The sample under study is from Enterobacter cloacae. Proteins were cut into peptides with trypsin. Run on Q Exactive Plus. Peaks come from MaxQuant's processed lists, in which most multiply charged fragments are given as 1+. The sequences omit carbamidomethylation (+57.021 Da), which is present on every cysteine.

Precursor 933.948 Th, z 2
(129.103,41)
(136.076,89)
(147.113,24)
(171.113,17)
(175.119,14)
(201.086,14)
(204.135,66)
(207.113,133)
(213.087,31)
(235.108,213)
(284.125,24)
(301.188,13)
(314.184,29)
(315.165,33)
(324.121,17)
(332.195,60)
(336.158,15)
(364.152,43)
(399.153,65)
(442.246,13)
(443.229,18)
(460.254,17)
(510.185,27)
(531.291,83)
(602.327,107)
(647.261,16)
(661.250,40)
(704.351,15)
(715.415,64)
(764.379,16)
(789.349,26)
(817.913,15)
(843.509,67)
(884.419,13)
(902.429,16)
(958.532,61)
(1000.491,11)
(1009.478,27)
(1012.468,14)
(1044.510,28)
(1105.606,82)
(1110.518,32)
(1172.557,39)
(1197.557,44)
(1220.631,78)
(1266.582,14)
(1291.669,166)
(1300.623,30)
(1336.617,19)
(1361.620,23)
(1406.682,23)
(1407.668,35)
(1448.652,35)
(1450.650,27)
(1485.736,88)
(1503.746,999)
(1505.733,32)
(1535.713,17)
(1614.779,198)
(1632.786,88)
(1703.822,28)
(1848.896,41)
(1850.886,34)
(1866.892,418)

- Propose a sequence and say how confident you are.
  YAEPDADFDKLAAQQGK - 0.99

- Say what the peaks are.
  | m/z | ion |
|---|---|
| 129.103 | y1-H2O+ |
| 136.076 | imm. Y |
| 147.113 | y1+ |
| 201.086 | internal AE |
| 204.135 | y2+ |
| 207.113 | a2+ |
| 213.087 | internal PD |
| 235.108 | b2+ |
| 284.125 | internal PDA |
| 314.184 | y3-H2O+ |
| 315.165 | y3-NH3+ |
| 332.195 | y3+ |
| 336.158 | a3+ |
| 364.152 | b3+ |
| 399.153 | internal PDAD |
| 442.246 | y4-H2O+ |
| 443.229 | y4-NH3+ |
| 460.254 | y4+ |
| 531.291 | y5+ |
| 602.327 | y6+ |
| 647.261 | b6+ |
| 661.250 | internal PDADFD |
| 715.415 | y7+ |
| 843.509 | y8+ |
| 958.532 | y9+ |
| 1105.606 | y10+ |
| 1220.631 | y11+ |
| 1291.669 | y12+ |
| 1336.617 | b12+ |
| 1406.682 | y13+ |
| 1407.668 | b13+ |
| 1485.736 | y14-H2O+ |
| 1503.746 | y14+ |
| 1535.713 | b14+ |
| 1614.779 | y15-H2O+ |
| 1632.786 | y15+ |
| 1703.822 | y16+ |
| 1866.892 | precursor+ |

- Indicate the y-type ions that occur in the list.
  y1, y2, y3, y4, y5, y6, y7, y8, y9, y10, y11, y12, y13, y14, y15 and y16.

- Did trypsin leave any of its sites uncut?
  1, namely after K10.

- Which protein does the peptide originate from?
  Energy-dependent translational throttle protein EttA (yjjK, A0A156Q2S1), residues 111 to 127 (other genes whose proteins hold it: 1).